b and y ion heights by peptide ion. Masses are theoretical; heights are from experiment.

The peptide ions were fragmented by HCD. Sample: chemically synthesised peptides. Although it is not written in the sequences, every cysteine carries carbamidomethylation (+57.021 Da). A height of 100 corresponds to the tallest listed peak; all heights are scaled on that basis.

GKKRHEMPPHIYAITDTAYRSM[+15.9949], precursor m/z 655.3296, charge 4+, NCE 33
166.053	26	y1
186.124	4	b2
253.085	6	y2
322.147	4	y5^2
368.714	4	b6^2
400.214	30	b10^3
409.186	8	y3
434.235	9	b7^2
437.908	26	b11^3
482.761	9	b8^2
492.263	34	b12^3
515.942	54	b13^3
531.287	16	b9^2
572.250	54	y4
587.319	4	b15^3
599.817	100	b10^2
625.661	6	b16^3
643.287	41	y5
656.359	44	b11^2
659.344	5	b17^3
737.890	22	b12^2
744.334	37	y6
773.409	76	b13^2
829.951	29	b14^2
859.361	24	y7
867.462	12	b7
880.475	5	b15^2
937.988	19	b16^2
960.409	26	y8
988.512	5	b17^2
1073.493	6	y9
1144.530	6	y10

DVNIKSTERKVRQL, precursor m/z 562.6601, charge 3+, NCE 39
132.102	3	y1
215.103	23	b2
329.146	20	b3
400.267	8	y6^2
416.262	3	y3
515.312	9	y8^2
558.828	38	y9^2
622.875	100	y10^2
643.425	6	y5
679.417	41	y11^2
736.439	79	y12^2

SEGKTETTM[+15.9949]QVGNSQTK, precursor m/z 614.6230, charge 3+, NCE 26
147.113	2	y1
217.082	20	b2
248.160	4	y2
367.196	3	y7^2
376.219	2	y3
402.198	3	b4
417.696	2	b8^2
431.225	3	y8^2
463.251	5	y4
491.213	7	b9^2
503.246	2	b5
504.743	11	y9^2
555.243	22	b10^2
577.294	6	y5
604.777	9	b11^2
605.790	2	y11^2
632.289	5	b6
633.288	2	b12^2
634.315	100	y6
733.384	31	y7
784.883	1	y14^2
813.394	36	y15^2
834.384	11	b8
861.442	19	y8
877.915	2	y16^2
981.419	9	b9
1008.478	3	y9
1109.478	8	b10

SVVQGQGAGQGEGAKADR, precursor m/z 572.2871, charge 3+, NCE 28
175.119	6	y1
187.108	38	b2
286.176	10	b3
290.146	2	y2
309.172	2	y6^2
361.183	3	y3
402.204	2	y8^2
414.235	3	b4
466.233	2	y9^2
489.278	3	y4
494.744	15	y10^2
530.263	6	y11^2
558.773	32	y12^2
617.337	5	y6
622.803	8	y13^2
651.313	100	y14^2
715.343	32	y15^2
746.379	2	y7
764.877	35	y16^2
803.401	9	y8
931.459	2	y9
988.481	6	y10
1059.518	2	y11
1116.539	6	y12
1301.619	1	y14

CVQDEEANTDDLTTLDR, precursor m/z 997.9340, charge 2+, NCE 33
175.119	53	y1
260.106	89	b2
290.146	27	y2
388.165	45	b3
403.230	23	y3
503.192	30	b4
504.278	46	y4
605.325	44	y5
632.234	16	b5
718.409	63	y6
761.277	13	b6
832.314	7	b7
833.436	54	y7
948.463	38	y8
1049.511	60	y9
1162.432	2	b10
1163.554	80	y10
1234.591	100	y11
1363.634	61	y12
1492.676	26	y13
1607.703	31	y14
1735.762	8	y15

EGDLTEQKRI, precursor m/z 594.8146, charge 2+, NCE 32
187.071	2	b2
288.203	16	y2
302.098	35	b3
337.203	2	y5^2
387.727	23	y6^2
415.182	2	b4
416.298	15	y3
444.269	29	y7^2
501.783	13	y8^2
516.230	2	b5
529.267	34	b9^2
530.293	23	y9^2
544.357	35	y4
645.273	2	b6
673.399	57	y5
774.447	100	y6
887.531	19	y7
1002.558	11	y8
1059.579	5	y9

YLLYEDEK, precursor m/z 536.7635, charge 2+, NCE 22
276.155	6	y2
277.155	56	b2
390.239	8	b3
391.182	2	y3
398.690	5	y6^2
455.232	2	y7^2
520.225	6	y4
683.288	31	y5
796.372	100	y6
797.372	15	b6
909.456	10	y7

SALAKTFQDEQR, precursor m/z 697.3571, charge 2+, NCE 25
159.076	8	b2
175.119	8	y1
272.160	56	b3
303.178	25	y2
343.198	41	b4
432.220	27	y3
471.293	12	b5
526.262	34	y8^2
547.247	10	y4
561.781	43	y9^2
572.340	20	b6
610.301	2	b11^2
618.323	40	y10^2
653.841	7	y11^2
675.306	17	y5
719.409	6	b7
822.374	41	y6
847.467	6	b8
923.422	100	y7
962.494	14	b9
1051.517	35	y8
1091.537	10	b10
1122.554	22	y9
1219.595	3	b11
1235.638	3	y10